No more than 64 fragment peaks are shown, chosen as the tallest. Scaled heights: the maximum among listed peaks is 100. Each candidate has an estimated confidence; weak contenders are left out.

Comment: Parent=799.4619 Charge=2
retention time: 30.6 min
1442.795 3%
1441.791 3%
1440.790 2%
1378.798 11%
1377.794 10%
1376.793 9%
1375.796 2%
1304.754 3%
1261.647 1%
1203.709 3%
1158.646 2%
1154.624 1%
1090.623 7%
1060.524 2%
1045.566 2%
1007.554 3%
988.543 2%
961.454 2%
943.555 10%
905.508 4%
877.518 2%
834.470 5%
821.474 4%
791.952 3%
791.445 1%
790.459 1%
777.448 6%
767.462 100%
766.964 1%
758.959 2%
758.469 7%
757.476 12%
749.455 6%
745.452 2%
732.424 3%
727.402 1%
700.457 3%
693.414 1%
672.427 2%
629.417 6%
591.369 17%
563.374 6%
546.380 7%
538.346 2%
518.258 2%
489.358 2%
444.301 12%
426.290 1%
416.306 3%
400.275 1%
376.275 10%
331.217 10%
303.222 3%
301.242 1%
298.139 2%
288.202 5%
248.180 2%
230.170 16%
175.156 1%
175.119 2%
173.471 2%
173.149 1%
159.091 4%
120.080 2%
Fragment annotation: 767.462 -> prec-CH4SO++ | 591.369 -> b3 | 230.170 -> cleaved tag | 757.476 -> y6-CH4SO | 444.301 -> b2 | 331.217 -> b1 | 943.555 -> y7-CH4SO | 376.275 -> y1 | 546.380 -> y3 | 1090.623 -> y8-CH4SO | 777.448 -> b4 | 749.455 -> a4 | 629.417 -> y4-CH4SO | 563.374 -> a3 | 834.470 -> b5 | 905.508 -> b6 | 821.474 -> y6 | 159.091 -> imm. W | 416.306 -> a2 | 1203.709 -> y9-CH4SO | 303.222 -> a1 | 700.457 -> y5-CH4SO | 1007.554 -> y7 | 489.358 -> y2 | 988.543 -> b7-CH4SO | 120.080 -> imm. F | 1158.646 -> b9-CH4SO | 1045.566 -> b8-CH4SO | 1154.624 -> y8 | 790.459 -> prec-H2O++ | 426.290 -> b2-H2O | 693.414 -> y4
Assignment: [+229.1629]-TLFWGAM[+15.9949]GLK[+229.1629], probability 99%
PTMs: a TMT 6/10/11-plex tag on the N-terminus, oxidation on M7 and a TMT 6/10/11-plex tag on K10; Monoisotopic mass: 1596.9104 Da; Explained intensity: 75%; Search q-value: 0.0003; Taxon: Chaetomium thermophilum; Neutral mass: 1596.909 Da; Order not fixed by the main ion series: none

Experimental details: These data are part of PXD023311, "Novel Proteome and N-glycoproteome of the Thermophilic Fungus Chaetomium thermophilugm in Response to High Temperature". Source species: Thermochaetoides thermophila. The sample: strain: CGMCC 3.17990; material: mycelium; medium: CCM medium; time: 3 days growth; temperature: 30, 50 and 55 °C mixed in one TMT set; fraction: 18. The sample was digested using trypsin. Instrument used: Q Exactive Plus. Fragmentation used: HCD.